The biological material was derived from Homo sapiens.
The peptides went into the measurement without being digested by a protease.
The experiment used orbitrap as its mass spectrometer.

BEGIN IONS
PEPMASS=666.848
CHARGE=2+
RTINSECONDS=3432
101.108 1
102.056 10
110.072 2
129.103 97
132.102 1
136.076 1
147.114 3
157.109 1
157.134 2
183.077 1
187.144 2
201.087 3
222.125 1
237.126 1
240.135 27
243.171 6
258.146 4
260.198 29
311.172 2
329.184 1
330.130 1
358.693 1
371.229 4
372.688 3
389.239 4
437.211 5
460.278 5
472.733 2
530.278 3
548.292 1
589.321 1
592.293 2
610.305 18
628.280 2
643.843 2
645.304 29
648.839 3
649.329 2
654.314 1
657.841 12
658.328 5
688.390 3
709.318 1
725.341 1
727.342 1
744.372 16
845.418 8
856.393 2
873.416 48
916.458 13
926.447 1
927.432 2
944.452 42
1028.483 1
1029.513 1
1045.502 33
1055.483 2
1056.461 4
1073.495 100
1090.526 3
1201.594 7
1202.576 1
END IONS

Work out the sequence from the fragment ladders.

The 2+ precursor ion, m/z 666.848, has neutral mass 1331.681 Da.

y series, read from the C-terminus, beginning at water plus a proton (19.018):
y1 132.102: +113.084 = L/I
y2 260.198: +128.096 = K
y3 389.239: +129.041 = E
y4 460.278: +71.039 = A
y5 589.321: +129.043 = E
y6 688.390: +99.069 = V
Last y ion to whole peptide (MH+): 644.30 = residues left unassigned

b ions in order from the N-terminus, measured from a proton (1.007):
b? 530.278: +529.271 = residues left unassigned
b? 645.304: +115.026 = D
b? 744.372: +99.068 = V
b? 873.416: +129.044 = E
b? 944.452: +71.036 = A
b? 1073.495: +129.043 = E
b? 1201.594: +128.099 = K
How far from the last b ion to MH+ minus water? 113.08 = L/I

From these steps alone: [529.271]DVEAEKL. I and L are not distinguished.

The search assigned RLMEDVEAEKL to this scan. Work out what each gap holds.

The gap of 529.271 is RLME, calculated 529.268.
Total: 1331.676 Da calculated, 1331.681 Da from the precursor.

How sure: 99%
Assignments: b9+ 1073.495, b7+ 873.416, b8+ 944.452, a9+ 1045.502, y2+ 260.198, b5+ 645.304, internal-EK-H2O 240.135, b6+ 744.372, a8+ 916.458, precursor-H2O++ 657.841, E immonium 102.056, a7+ 845.418, b10+ 1201.594, y2-NH3+ 243.171, precursor-NH3++ 658.328, b7++ 437.211, y4+ 460.278, internal-EK 258.146, y3-H2O+ 371.229, y3+ 389.239, b9-NH3+ 1056.461, b4+ 530.278, internal-EA 201.087, y6+ 688.390, b6++ 372.688, b8-NH3+ 927.432, b7-NH3+ 856.393, b5-NH3+ 628.280, b9-H2O+ 1055.483, internal-AEK-H2O 311.172, b8++ 472.733, b10-H2O++ 592.293, b8-H2O+ 926.447, y5+ 589.321, y1+ 132.102, K immonium 101.108, b6-NH3+ 727.342, internal-AEK 329.184, internal-EA-H2O 183.077, internal-EAE 330.130